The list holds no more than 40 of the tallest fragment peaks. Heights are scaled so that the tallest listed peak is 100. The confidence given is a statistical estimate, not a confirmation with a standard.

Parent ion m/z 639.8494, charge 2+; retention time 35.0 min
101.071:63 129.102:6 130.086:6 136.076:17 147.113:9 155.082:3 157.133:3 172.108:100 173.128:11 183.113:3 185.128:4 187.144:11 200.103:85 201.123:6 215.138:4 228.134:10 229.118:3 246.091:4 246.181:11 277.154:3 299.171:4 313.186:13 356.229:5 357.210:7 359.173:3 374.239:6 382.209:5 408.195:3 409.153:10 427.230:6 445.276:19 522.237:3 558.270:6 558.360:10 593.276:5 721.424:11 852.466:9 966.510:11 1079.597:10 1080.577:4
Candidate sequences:
1. (+57.02)-AALNMYIAQVK (0.75)
2. anything else (0.25)
Assignments:
172.108,a2
200.103,b2
101.071,a1
445.276,y4
136.076,imm(Y)
313.186,b3
966.510,y8
721.424,y6
246.181,y2
1079.597,y9
228.134,LN internal
409.153,NMY internal
558.360,y5
147.113,y1
852.466,y7
357.210,y3-NH3
129.102,y1-H2O
427.230,b4
374.239,y3
558.270,b5
130.086,y1-NH3
356.229,y3-H2O
299.171,ALN internal
246.091,NM internal
185.128,AL internal
359.173,LNM internal
522.237,LNMY internal
277.154,YI internal
408.195,MYI internal
157.133,AL-CO internal

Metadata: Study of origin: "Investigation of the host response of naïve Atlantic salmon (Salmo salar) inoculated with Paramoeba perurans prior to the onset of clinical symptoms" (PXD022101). Sample: Salmo salar. Recorded for this sample: material: blood serum. Proteins were cut into peptides with trypsin. Instrument: Q Exactive (fragmentation by HCD).